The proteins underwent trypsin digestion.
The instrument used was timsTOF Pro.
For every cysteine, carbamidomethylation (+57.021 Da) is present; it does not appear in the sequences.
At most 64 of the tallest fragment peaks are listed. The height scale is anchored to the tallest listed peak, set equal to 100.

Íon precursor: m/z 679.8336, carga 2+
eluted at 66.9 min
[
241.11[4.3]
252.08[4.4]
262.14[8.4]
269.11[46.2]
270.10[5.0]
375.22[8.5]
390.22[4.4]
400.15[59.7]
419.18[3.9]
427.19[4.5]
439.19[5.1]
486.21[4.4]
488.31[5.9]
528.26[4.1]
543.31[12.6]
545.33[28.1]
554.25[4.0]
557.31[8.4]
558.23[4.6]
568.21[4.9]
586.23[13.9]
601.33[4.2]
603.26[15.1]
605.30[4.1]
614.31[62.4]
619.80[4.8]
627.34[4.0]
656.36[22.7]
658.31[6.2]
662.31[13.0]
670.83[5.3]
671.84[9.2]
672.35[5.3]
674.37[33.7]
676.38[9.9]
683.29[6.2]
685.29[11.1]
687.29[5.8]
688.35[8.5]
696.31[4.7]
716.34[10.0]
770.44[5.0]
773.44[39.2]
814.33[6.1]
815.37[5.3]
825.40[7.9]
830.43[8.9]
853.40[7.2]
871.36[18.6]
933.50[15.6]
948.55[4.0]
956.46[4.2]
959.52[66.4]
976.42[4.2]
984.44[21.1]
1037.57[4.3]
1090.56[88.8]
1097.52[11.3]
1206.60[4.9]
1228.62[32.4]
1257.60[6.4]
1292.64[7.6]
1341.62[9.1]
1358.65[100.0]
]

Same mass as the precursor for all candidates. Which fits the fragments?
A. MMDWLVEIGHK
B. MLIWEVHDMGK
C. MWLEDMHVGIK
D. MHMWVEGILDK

D

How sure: 99%
Fragment annotation: a2 = 241.11, y2 = 262.14, b2 = 269.11, y3 = 375.22, b3 = 400.15, y4 = 488.31, y5 = 545.33, a4 = 558.23, b4-H2O = 568.21, b4 = 586.23, y10-H2O++ = 605.30, y10++ = 614.31, y6-H2O = 656.36, precursor-H2O++ = 670.83, y6 = 674.37, b5 = 685.29, y7 = 773.44, b6 = 814.33, b7 = 871.36, y8 = 959.52, b8 = 984.44, y9 = 1090.56, b9 = 1097.52, precursor = 1358.65